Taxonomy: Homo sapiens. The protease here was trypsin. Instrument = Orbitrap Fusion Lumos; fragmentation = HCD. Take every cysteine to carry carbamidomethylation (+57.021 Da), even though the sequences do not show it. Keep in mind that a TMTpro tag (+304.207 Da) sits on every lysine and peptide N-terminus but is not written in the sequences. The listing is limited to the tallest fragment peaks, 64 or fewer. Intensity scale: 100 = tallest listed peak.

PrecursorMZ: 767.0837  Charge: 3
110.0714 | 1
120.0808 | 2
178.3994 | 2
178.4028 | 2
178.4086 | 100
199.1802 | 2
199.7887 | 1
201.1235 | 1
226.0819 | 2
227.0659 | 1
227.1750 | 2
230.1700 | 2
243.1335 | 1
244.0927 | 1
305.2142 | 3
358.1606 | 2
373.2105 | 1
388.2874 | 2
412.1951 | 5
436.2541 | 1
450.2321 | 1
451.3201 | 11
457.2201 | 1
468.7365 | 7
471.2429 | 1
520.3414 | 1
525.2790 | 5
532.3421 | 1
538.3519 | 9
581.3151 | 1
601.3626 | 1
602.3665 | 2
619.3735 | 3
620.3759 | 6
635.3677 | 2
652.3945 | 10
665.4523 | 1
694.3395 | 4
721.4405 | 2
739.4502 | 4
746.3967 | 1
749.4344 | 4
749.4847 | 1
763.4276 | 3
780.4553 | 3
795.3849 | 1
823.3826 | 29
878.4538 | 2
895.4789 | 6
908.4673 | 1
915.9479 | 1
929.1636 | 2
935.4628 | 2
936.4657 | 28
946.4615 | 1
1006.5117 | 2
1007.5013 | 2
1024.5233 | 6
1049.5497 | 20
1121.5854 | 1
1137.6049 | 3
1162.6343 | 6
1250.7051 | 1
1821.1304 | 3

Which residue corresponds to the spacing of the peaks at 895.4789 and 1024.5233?
A residue mass of 129.0426, that of glutamate (E), matches the observed gap of 129.0444.

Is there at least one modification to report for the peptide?
Nope.

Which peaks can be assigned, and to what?
823.38 [b4] | 936.47 [b5] | 1049.55 [b6] | 451.32 [y1] | 652.39 [y3] | 538.35 [y2] | 1162.63 [b7] | 895.48 [y5] | 1024.52 [y6] | 694.34 [b3] | 763.43 [y4-NH3] | 1137.60 [y7] | 305.21 [intact tag] | 780.46 [y4] | 635.37 [y3-NH3] | 1006.51 [y6-H2O] | 878.45 [y5-NH3] | 199.18 [IL-CO internal] | 227.18 [IL internal] | 1007.50 [y6-NH3] | 358.16 [LED internal] | 795.38 [a4] | 244.09 [DQ internal] | 520.34 [y2-H2O] | 908.47 [a5] | 471.24 [LLED internal] | 243.13 [EI internal] | 436.25 [b1]

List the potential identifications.
MEEEILLLEDQNSK
Est. probability: 99%

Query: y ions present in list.
y1, y2, y3, y4, y5, y6 and y7.

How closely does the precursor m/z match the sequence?
Theoretical m/z = 767.0831, thus error = +0.8 ppm.

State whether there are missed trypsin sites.
Missed sites: 0.